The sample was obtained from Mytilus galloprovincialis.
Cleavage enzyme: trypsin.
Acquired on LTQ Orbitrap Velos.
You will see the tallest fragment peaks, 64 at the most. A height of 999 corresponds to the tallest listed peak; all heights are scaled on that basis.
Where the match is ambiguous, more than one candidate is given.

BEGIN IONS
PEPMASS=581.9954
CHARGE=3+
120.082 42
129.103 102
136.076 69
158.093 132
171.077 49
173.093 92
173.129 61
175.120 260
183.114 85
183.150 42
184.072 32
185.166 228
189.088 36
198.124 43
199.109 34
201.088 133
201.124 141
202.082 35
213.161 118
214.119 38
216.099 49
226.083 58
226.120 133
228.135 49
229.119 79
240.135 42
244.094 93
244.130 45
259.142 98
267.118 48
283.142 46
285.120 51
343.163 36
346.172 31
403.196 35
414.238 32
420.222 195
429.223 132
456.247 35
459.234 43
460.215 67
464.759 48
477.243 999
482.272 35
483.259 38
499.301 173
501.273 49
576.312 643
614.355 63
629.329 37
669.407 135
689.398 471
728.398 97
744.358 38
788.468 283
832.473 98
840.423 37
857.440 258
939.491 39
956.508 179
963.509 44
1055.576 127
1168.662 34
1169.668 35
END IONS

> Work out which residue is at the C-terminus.
Arginine, written R.

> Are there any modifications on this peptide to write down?
Negative.

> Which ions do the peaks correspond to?
m/z 158.09: y1-NH3
m/z 171.08: int ST-H2O
m/z 175.12: y1
m/z 184.07: int GGS-H2O
m/z 185.17: int VL-CO
m/z 189.09: int ST
m/z 199.11: b4-NH3++
m/z 201.12: a2
m/z 202.08: int GGS
m/z 213.16: int VL
m/z 214.12: int VGG
m/z 216.10: int NE-CO
m/z 226.08: int NE-H2O
m/z 228.14: int IN
m/z 229.12: b2
m/z 244.09: int NE
m/z 244.13: int DK
m/z 259.14: y2-NH3
m/z 343.16: int NEV
m/z 346.17: y3-NH3
m/z 403.20: y4-NH3
m/z 414.24: b4
m/z 420.22: y4
m/z 429.22: b8++
m/z 456.25: int INEV
m/z 459.23: y5-H2O
m/z 460.22: y5-NH3
m/z 477.24: y5
m/z 483.26: b5-H2O
m/z 501.27: b5
m/z 576.31: y6
m/z 614.36: b6
m/z 689.40: y7
m/z 728.40: b7
m/z 788.47: y8
m/z 857.44: b8
m/z 939.49: b9-NH3
m/z 956.51: b9
m/z 1055.58: b10
m/z 1168.66: b11
m/z 1169.67: b11 isotope

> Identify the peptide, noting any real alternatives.
LDKGSINEVVLVGGSTR
Est. probability: 99%
Alternative assignments: nothing close

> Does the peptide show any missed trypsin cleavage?
n = 1; after K3.